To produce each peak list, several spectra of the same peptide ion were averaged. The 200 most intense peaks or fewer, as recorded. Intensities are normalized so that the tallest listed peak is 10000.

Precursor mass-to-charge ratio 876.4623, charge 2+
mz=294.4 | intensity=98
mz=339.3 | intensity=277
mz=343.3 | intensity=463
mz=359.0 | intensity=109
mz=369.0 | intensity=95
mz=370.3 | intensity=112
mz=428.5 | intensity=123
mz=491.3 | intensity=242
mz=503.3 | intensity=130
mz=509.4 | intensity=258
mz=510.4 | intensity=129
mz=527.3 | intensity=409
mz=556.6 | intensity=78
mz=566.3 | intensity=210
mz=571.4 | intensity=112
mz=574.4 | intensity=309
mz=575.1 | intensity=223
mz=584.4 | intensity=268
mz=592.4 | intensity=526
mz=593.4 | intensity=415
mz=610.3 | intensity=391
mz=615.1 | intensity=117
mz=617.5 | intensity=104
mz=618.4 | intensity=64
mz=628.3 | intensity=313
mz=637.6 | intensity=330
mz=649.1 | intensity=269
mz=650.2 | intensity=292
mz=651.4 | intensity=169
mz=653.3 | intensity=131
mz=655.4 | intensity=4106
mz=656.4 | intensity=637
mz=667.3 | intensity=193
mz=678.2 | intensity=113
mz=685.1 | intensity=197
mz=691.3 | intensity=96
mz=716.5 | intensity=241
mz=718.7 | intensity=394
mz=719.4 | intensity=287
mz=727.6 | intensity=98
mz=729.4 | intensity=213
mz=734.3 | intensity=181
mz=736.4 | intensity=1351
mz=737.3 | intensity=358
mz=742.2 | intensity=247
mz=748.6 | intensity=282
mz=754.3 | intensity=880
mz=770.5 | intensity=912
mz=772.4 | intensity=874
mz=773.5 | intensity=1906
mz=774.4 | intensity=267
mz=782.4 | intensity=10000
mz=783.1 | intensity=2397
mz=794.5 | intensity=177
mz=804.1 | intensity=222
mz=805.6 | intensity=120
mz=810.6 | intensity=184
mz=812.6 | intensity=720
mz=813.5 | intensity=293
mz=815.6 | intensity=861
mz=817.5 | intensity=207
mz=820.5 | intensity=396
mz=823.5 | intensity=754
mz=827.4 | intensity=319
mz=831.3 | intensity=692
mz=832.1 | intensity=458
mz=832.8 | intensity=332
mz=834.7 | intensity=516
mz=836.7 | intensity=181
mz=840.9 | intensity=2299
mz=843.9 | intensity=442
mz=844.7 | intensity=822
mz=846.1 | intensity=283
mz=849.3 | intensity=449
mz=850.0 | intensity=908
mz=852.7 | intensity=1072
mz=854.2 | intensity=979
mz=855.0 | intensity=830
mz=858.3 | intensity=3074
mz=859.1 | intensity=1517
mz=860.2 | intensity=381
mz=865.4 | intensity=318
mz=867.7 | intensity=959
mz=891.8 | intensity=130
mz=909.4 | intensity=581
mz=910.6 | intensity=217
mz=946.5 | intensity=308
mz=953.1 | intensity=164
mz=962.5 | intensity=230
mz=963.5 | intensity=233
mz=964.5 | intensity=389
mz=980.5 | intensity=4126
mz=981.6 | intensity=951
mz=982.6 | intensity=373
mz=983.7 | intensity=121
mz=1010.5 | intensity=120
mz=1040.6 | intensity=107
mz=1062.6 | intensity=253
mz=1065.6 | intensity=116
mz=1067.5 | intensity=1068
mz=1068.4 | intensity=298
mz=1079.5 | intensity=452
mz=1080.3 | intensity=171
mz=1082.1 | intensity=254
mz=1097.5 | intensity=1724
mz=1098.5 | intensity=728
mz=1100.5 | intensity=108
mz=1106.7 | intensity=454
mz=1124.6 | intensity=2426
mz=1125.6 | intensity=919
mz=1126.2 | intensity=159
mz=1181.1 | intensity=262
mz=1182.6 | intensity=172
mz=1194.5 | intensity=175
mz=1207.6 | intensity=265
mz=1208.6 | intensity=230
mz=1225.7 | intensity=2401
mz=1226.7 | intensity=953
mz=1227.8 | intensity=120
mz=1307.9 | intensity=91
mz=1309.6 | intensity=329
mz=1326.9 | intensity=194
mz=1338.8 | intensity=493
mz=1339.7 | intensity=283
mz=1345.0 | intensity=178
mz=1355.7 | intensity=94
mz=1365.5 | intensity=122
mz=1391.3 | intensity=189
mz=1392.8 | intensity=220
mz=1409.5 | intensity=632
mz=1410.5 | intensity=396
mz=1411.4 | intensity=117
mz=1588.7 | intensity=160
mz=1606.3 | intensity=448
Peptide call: STPQITGSPLDPNTPVK
How sure: confident
Modifications: none
Molecular formula: C76H126N20O27
Calculated mass: 1750.9101 Da
Intensity explained: 51%
Backbone bonds with an ion: 9 of 16
Taxon: Schizosaccharomyces pombe
Peaks accounted for:
| m/z | ion |
|---|---|
| 343.3 | y3 |
| 655.4 | y6 |
| 770.5 | y7 |
| 980.5 | y9 |
| 1067.5 | y10 |
| 1124.6 | y11 |
| 1225.7 | y12 |
| 1338.8 | y13 |
| 782.4 | y15^2+ |
| 527.3 | b5 |
| 628.3 | b6 |
| 772.4 | b8 |
| 1097.5 | b11 |
| 865.4 | y8-H2O |
| 962.5 | y9-H2O |
| 963.5 | y9-NH3 |
| 1207.6 | y12-H2O |
| 773.5 | y15-H2O^2+ |
| 509.4 | b5-H2O |
| 610.3 | b6-H2O |
| 754.3 | b8-H2O |
| 964.5 | b10-H2O |
| 1079.5 | b11-H2O |
| 867.7 | precursor-H2O^2+ |
| 656.4 | y6 M+1 |
| 981.6 | y9 M+1 |
| 1068.4 | y10 M+1 |
| 1080.3 | b11-H2O M+1 |
| 1098.5 | b11 M+1 |
| 1125.6 | y11 M+1 |
| 1226.7 | y12 M+1 |
| 1339.7 | y13 M+1 |

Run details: This one is from Schizosaccharomyces pombe. Fragmentation | CID. Low-resolution MS/MS; allow 0.5 m/z on fragment masses.